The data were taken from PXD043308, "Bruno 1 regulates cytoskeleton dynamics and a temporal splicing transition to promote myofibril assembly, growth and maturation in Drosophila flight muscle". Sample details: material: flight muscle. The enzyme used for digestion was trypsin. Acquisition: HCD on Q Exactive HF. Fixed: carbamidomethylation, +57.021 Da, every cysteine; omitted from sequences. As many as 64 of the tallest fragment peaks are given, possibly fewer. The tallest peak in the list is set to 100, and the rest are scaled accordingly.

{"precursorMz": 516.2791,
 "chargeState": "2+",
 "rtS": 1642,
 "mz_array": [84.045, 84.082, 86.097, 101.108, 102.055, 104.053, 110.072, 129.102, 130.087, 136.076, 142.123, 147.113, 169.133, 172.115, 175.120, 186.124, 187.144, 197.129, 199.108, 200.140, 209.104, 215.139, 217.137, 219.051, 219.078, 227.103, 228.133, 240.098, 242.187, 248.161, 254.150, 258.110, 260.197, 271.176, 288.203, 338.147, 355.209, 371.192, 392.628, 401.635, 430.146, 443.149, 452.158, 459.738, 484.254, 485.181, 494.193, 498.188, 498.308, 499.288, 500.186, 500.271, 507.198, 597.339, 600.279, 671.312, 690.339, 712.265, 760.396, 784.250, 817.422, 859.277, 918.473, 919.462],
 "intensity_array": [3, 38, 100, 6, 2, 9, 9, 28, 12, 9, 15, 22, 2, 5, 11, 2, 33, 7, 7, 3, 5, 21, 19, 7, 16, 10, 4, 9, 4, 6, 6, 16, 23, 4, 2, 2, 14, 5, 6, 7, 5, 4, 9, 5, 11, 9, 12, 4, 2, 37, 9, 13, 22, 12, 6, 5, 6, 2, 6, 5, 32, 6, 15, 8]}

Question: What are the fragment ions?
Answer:
147.113  y1
355.209  y3
484.254  y4
597.339  y5
760.396  y6
817.422  y7
918.473  y8
459.738  y8^2
215.139  b2
129.102  y1-18
130.087  y1-17
200.140  y2-18
197.129  b2-18
254.150  b3-18
187.144  a2
209.104  int. HA
338.147  int. EHA
84.045  immonium E-18
84.082  immonium K-17
86.097  immonium L/I
101.108  immonium K
102.055  immonium E
110.072  immonium H
136.076  immonium Y

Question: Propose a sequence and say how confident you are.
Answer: ITGYIEHAK [0.99]

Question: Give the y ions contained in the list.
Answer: y1, y3, y4, y5, y6, y7 and y8.

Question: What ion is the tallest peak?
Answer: The ion immonium L/I gives the peak at m/z 86.097; it corresponds to the immonium ion of leucine or isoleucine.

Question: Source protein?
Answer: Multifunctional fusion protein (P5CDh1, Q8T3P0), residues 410 to 418.

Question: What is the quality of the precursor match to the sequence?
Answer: From the calculated m/z, 516.2796, an error of -1.1 ppm follows.